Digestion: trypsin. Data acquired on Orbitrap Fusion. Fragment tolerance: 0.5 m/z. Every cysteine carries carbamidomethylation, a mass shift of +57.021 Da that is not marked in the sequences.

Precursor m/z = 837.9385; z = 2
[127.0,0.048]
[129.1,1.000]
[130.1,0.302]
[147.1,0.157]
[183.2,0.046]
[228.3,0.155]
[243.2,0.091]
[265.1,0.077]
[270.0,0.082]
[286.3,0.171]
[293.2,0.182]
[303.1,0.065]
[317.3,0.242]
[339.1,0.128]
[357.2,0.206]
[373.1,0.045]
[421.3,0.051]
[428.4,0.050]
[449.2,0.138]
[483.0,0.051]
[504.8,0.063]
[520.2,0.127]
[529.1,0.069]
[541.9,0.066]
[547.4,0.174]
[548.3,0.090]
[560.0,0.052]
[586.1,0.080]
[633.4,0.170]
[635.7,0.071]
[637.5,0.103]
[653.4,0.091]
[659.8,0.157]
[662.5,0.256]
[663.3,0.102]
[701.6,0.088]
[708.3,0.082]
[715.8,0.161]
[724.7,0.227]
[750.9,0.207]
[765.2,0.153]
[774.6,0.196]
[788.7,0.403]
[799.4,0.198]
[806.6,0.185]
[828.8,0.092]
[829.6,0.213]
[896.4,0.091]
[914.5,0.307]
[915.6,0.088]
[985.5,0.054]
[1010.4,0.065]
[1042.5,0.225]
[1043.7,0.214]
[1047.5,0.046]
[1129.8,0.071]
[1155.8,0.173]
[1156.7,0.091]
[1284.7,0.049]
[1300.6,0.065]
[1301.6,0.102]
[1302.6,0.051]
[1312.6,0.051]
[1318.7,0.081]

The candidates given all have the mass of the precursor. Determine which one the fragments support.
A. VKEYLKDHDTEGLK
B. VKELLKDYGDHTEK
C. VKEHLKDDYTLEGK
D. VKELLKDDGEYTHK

It's A: VKEYLKDHDTEGLK. For the b and y ions, the match counts are 18 for A, 9 for B, 10 for C and 10 for D.

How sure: 0.99
Fragment ions: 129.1 = y1-H2O, 147.1 = y1, 228.3 = b2, 243.2 = y2-NH3, 317.3 = y3, 357.2 = b3, 428.4 = y4-H2O, 520.2 = b4, 547.4 = y5, 633.4 = b5, 662.5 = y6, 708.3 = b12 2+, 765.2 = b13 2+, 788.7 = y13 2+, 799.4 = y7, 828.8 = p-H2O 2+, 896.4 = y8-H2O, 914.5 = y8, 915.6 = y8 M+1, 985.5 = a8, 1042.5 = y9, 1300.6 = y11-H2O, 1318.7 = y11